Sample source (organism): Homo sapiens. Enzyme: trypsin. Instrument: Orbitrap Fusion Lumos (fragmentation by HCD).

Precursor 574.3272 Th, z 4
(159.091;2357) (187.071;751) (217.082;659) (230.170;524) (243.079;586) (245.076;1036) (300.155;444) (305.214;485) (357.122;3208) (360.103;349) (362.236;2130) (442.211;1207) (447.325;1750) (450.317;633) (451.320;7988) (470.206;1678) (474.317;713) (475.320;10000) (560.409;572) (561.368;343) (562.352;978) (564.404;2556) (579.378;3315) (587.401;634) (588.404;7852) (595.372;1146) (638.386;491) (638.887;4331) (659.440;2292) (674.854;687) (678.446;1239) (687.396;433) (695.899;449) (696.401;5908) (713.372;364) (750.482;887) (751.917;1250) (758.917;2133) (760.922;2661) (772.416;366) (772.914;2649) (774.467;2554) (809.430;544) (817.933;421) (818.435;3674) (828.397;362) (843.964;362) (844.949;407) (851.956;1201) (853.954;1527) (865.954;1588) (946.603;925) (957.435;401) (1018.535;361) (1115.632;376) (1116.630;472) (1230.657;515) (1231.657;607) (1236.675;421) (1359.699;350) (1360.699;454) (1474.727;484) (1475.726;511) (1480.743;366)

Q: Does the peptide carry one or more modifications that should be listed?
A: The answer is yes: a TMTpro tag on the N-terminus and a TMTpro tag on K15.

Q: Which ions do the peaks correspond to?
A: 451.320 (y1), 564.404 (y2), 750.482 (y3), 946.603 (y5), 595.372 (y7²⁺), 638.887 (y8²⁺), 696.401 (y9²⁺), 760.922 (y10²⁺), 818.435 (y11²⁺), 853.954 (y12²⁺), 362.236 (b1), 475.320 (b2), 588.404 (b3), 659.440 (b4), 774.467 (b5), 1018.535 (b7), 674.854 (b10²⁺), 772.914 (b12²⁺), 865.954 (b13²⁺), 687.396 (y9-H2O²⁺), 751.917 (y10-H2O²⁺), 809.430 (y11-H2O²⁺), 844.949 (y12-H2O²⁺), 447.325 (a2), 560.409 (a3), 187.071 (int AD), 217.082 (int DE-CO), 245.076 (int DE), 300.155 (int LAD), 360.103 (int DED), 159.091 (imm W), 305.214 (tag ion)

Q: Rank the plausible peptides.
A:
* [+304.2071]-GILADEDSSRPVWLK[+304.2071] (prob. 0.99)

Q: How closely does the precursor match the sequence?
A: The m/z should be 574.3305 in theory, so the error is -5.7 ppm.